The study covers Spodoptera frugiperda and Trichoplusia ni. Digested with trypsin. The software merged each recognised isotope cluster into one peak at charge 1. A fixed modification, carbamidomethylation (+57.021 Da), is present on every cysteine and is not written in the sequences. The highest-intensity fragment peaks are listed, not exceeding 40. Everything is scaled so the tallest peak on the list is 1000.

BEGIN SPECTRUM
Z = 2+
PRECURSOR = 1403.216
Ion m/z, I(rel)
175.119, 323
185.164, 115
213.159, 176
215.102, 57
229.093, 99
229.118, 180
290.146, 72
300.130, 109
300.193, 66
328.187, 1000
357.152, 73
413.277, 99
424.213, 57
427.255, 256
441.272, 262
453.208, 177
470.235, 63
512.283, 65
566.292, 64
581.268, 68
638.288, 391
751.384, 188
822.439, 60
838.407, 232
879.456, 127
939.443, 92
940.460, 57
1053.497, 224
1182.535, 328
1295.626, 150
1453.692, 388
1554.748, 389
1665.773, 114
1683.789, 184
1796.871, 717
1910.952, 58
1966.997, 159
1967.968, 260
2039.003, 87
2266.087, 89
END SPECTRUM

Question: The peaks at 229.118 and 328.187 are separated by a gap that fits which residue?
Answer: It works out to 99.069, which fits valine (V) (residue mass 99.068).

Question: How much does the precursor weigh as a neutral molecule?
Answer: Subtract 1.00728 from the m/z and multiply the result by 2: 2804.417 Da.

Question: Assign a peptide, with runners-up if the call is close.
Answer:
* IDVLVNNAGIIETGTIENTSLGQYDR: 99%

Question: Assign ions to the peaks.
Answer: 175.119 y1, 185.164 internal VL-CO, 213.159 internal VL, 215.102 internal DV, 229.093 internal NN, 229.118 b2, 290.146 y2, 300.130 internal NNA, 300.193 a3, 328.187 b3, 357.152 internal NNAG, 413.277 a4, 427.255 internal DVLV, 441.272 b4, 453.208 y3, 581.268 y4, 638.288 y5, 751.384 y6, 822.439 b8-NH3, 838.407 y7, 879.456 b9-NH3, 939.443 y8, 1053.497 y9, 1182.535 y10, 1295.626 y11, 1453.692 y13, 1554.748 y14, 1665.773 y15-H2O, 1683.789 y15, 1796.871 y16, 1966.997 y18, 2266.087 y21

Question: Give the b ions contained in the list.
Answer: b2, b3 and b4.

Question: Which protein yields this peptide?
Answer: 3-oxoacyl-[acyl-carrier-protein] reductase FabG (LOC118276115, A0A9R0DEK0, Spodoptera frugiperda), residues 100 to 125; the same sequence is also encoded elsewhere (other genes: 1).

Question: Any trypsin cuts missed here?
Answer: None were missed.